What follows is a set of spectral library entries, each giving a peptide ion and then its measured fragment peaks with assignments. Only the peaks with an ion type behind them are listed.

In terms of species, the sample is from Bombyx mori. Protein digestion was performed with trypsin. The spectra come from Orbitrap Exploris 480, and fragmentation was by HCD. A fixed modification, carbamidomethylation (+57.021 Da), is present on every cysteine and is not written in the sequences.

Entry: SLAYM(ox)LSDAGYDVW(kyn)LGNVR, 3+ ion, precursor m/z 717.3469
158.094, 42 y1-NH3
173.130, 522 a2
175.120, 233 y1
185.130, 41 internal LA
187.109, 174 internal DV-CO
193.098, 159 internal GY-CO
201.125, 322 b2
215.105, 68 internal DV
221.094, 93 internal GY
233.134, 59 internal M(ox)L-CO
257.163, 78 y2-NH3
261.129, 48 internal M(ox)L
272.162, 208 b3
274.189, 52 y2
279.099, 125 internal YD
283.111, 97 internal YM(ox)-CO
285.158, 45 internal LGN
290.152, 71 internal VW(kyn)
292.134, 84 internal AGY
311.108, 111 internal YM(ox)
336.122, 101 internal GYD
371.206, 61 y3-NH3
382.145, 121 internal AYM(ox)
388.233, 61 y3
407.158, 62 internal DAGY
424.192, 49 internal YM(ox)L
445.255, 999 y4
463.189, 45 internal M(ox)LSD
495.228, 59 internal LAYM(ox)
541.314, 57 y5-NH3
558.340, 932 y5
564.249, 91 b5-H2O
582.267, 90 b5
695.350, 75 b6
731.389, 226 y6-NH3
748.415, 998 y6
847.476, 379 y7
897.412, 69 b8
950.433, 44 b9-H2O
962.512, 389 y8
968.444, 56 b9
1007.461, 55 b10-H2O
1025.474, 65 b10
1125.579, 72 y9
1182.597, 142 y10
1253.642, 54 y11
1368.651, 44 y12
1455.688, 59 y13
Confidence: 90%